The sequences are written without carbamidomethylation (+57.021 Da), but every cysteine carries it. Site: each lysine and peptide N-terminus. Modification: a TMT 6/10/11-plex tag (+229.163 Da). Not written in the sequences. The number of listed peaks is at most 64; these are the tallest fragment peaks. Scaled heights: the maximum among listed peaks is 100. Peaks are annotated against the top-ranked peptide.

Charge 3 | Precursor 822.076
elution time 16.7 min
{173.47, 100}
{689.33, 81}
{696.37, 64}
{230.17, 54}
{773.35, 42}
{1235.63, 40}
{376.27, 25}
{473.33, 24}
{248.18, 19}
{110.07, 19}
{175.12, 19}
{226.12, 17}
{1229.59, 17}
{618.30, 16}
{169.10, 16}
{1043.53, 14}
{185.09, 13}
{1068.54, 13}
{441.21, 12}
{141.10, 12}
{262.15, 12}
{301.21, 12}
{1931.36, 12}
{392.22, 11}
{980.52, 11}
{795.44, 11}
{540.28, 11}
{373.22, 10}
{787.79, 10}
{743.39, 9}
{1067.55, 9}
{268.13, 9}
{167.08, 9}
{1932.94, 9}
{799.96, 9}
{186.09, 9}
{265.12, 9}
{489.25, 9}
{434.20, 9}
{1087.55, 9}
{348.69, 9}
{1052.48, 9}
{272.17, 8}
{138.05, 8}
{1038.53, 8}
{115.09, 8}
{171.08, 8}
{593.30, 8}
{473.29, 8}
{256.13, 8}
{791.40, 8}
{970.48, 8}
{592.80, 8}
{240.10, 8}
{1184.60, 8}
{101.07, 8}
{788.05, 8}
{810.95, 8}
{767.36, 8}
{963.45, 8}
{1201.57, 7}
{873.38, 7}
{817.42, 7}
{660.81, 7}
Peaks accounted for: {"101.07": "Imm-Q", "175.12": "y1", "230.17": "intact tag", "256.13": "internal-SAP", "272.17": "y2", "348.69": "y6²⁺", "373.22": "y3", "441.21": "internal-PASGQ", "489.25": "b3", "540.28": "internal-PASGQV", "618.30": "b4", "689.33": "b5", "696.37": "y6", "791.40": "y16²⁺", "795.44": "y7", "980.52": "y9", "1067.55": "y10", "1229.59": "b11", "1235.63": "y12"}
Hits:
#1 SGDQ[Deamidated]APPSTSAPASGQVPPETPR (confidence 0.99)
Modifications: deamidation on Q4
Theoretical neutral mass: 2463.2081 Da
Bond coverage: 12 of 22
Species: Chaetomium thermophilum
Observed mass: 2463.206 Da

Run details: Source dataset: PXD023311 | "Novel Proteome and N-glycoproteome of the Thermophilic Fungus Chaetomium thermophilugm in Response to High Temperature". This one is from Thermochaetoides thermophila. The sample was digested using trypsin. Acquired on Q Exactive Plus with HCD.